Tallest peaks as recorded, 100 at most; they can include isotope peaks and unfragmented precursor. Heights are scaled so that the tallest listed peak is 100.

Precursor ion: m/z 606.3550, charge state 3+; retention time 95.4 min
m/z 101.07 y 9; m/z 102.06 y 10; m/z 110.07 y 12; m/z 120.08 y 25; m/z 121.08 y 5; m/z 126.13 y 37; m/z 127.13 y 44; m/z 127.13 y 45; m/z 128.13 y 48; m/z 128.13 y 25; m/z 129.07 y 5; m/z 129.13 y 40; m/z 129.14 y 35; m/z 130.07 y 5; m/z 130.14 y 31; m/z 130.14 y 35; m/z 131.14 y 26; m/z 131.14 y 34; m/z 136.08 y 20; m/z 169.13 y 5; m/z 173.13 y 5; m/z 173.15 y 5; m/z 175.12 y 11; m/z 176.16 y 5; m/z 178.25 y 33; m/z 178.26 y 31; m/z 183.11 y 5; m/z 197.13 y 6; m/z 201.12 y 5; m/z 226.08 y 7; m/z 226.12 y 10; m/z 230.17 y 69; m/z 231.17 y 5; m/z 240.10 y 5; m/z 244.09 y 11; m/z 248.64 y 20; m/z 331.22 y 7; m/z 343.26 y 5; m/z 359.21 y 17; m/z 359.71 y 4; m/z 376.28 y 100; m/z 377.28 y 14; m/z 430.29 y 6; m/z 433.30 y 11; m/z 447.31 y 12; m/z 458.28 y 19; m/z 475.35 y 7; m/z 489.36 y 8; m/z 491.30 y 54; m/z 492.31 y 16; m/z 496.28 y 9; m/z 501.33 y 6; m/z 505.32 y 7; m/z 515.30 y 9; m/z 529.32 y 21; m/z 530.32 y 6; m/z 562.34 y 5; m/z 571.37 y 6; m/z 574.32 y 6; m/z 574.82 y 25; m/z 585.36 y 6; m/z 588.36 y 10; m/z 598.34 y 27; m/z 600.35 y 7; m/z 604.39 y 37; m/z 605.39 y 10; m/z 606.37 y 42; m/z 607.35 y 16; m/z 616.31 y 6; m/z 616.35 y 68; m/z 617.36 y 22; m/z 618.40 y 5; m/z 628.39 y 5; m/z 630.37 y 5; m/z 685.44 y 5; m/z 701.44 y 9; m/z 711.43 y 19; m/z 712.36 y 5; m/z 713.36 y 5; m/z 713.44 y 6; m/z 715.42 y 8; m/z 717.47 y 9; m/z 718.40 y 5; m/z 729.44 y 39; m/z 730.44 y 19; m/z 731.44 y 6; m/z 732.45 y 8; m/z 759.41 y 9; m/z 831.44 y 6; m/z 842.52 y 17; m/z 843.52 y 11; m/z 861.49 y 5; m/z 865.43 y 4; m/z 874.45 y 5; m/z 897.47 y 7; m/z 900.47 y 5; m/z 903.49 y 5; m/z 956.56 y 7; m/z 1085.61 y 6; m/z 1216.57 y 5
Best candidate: [+229.1629]-EVASLLNEQIN[+0.9840]K[+229.1629]
Match probability: 0.99
PTMs: a TMT 6/10/11-plex tag on the N-terminus, deamidation on N11 and a TMT 6/10/11-plex tag on K12 | Formula: C74[13C]8H139N17[15N]2O26 | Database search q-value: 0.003
Ion assignments:
101.07 → immonium Q
102.06 → immonium E
126.13 → reporter ion
127.13 → reporter ion
127.13 → reporter ion
128.13 → reporter ion
128.13 → reporter ion
129.13 → reporter ion
129.14 → reporter ion
130.14 → reporter ion
130.14 → reporter ion
131.14 → reporter ion
131.14 → reporter ion
173.13 → int(SL-CO)
183.11 → int(SL-H2O)
201.12 → int(SL)
226.08 → int(NE-H2O)
230.17 → cleaved tag
231.17 → cleaved tag+i
244.09 → int(NE)
331.22 → a1
359.21 → b1
376.28 → y1
377.28 → y1+i
430.29 → a2
458.28 → b2
491.30 → y2
492.31 → y2+i
501.33 → a3
529.32 → b3
530.32 → b3+i
588.36 → a4
598.34 → b4-H2O
600.35 → precursor-H2O^3
604.39 → y3
605.39 → y3+i
616.35 → b4
617.36 → b4+i
701.44 → a5
711.43 → b5-H2O
715.42 → y4-NH3
729.44 → b5
730.44 → b5+i
731.44 → b5+2i
732.45 → y4
842.52 → b6
843.52 → b6+i
861.49 → y5
956.56 → b7
1085.61 → b8

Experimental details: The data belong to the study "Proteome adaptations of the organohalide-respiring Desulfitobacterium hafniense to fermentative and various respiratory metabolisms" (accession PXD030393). Biological source: Desulfitobacterium hafniense DCB-2. Conditions of this sample: strain: DCB-2; material: cells; extract: OFF-Gel peptide fraction; fraction: 01. The sample was digested using trypsin. Note that the data were acquired on Orbitrap Fusion Lumos with HCD fragmentation.